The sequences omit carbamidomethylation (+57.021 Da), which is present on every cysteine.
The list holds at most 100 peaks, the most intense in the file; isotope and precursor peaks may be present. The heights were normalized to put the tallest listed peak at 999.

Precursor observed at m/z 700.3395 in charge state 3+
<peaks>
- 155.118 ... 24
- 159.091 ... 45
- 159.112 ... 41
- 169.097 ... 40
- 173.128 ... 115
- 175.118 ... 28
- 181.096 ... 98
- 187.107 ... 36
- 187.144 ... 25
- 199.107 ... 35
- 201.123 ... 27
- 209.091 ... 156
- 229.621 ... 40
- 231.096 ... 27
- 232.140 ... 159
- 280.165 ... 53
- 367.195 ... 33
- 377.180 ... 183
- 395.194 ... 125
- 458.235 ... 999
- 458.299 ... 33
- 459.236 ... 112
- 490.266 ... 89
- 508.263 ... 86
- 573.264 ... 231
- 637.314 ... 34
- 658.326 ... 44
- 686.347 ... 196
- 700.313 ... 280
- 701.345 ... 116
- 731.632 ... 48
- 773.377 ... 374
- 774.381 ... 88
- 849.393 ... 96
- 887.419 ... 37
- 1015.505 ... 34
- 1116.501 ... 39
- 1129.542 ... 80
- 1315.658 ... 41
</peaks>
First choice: EPVSLEEWNK(gg)SLDPEGR
P(correct): 99%
Also possible: none
Elemental formula: C90H139N25O33 | Matched intensity: 76% | Bond coverage: 11 of 16 | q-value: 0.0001 | Protein: TBC1 domain family member 15 (Tbc1d15, Q9CXF4) | Organism: Mus musculus
Peak labels: 159.091 imm(W) | 159.112 int(VS-CO) | 169.097 int(VS-H2O) | 173.128 int(SL-CO) | 175.118 y1 | 181.096 y3 2+ | 187.107 int(VS) | 199.107 a2 | 201.123 int(SL) | 209.091 b2-H2O | 229.621 y4 2+ | 232.140 y2 | 395.194 b4-H2O | 458.235 y4 | 459.236 y4 iso1 | 508.263 y8 2+ | 573.264 y5 | 637.314 b6-H2O | 658.326 y10 2+ | 686.347 y6 | 773.377 y7 | 774.381 y7 iso1 | 887.419 y14 2+ | 1015.505 y8 | 1129.542 y9 | 1315.658 y10

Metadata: The specimen is from Mus musculus. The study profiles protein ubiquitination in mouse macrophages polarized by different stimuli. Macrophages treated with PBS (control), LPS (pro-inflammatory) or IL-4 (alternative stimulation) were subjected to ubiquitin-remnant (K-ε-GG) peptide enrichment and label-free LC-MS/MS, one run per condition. Sample conditions: material: macrophages; treatment: interleukin-4; extract: K-ε-GG ubiquitin remnant peptide enrichment. The peptides come from proteins digested with trypsin. MS2 spectra: HCD, acquired on Q Exactive.